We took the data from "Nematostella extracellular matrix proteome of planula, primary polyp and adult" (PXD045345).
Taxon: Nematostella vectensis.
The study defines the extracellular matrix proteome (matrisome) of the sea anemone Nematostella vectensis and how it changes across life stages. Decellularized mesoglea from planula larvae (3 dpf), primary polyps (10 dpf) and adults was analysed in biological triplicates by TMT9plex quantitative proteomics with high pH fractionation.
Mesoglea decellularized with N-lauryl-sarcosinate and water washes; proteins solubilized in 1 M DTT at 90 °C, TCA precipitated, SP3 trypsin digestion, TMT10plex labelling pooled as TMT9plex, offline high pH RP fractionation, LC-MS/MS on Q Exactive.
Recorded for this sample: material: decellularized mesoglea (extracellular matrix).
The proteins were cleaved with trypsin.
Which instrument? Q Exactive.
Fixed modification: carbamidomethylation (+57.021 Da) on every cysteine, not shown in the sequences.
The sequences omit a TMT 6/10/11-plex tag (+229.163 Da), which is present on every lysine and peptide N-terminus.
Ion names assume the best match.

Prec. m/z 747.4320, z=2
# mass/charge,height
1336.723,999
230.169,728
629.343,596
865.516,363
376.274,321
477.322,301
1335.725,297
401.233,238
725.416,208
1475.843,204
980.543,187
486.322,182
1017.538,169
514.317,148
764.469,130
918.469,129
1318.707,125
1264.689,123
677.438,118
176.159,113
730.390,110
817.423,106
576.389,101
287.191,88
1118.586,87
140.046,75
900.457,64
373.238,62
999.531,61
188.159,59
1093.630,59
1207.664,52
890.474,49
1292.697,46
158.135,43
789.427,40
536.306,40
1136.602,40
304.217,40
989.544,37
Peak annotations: 230.169 intact tag, 629.343 b4+, 865.516 y6+, 376.274 y1+, 477.322 y2+, 401.233 b2+, 980.543 y7+, 486.322 a3+, 1017.538 b8+, 514.317 b3+, 764.469 y5+, 918.469 b7+, 677.438 y4+, 730.390 b5+, 817.423 b6+, 576.389 y3+, 287.191 b1+, 1118.586 b9+, 900.457 b7-H2O+, 373.238 a2+, 999.531 b8-H2O+, 1093.630 y8+, 1207.664 y9+, 890.474 a7+, 789.427 a6+, 989.544 a8+
Shortlist:
#1 GNIDTSTVTK [high, 99%]
Mods: only the fixed ones
Error: -0.5 ppm
Bonds covered: 9 of 9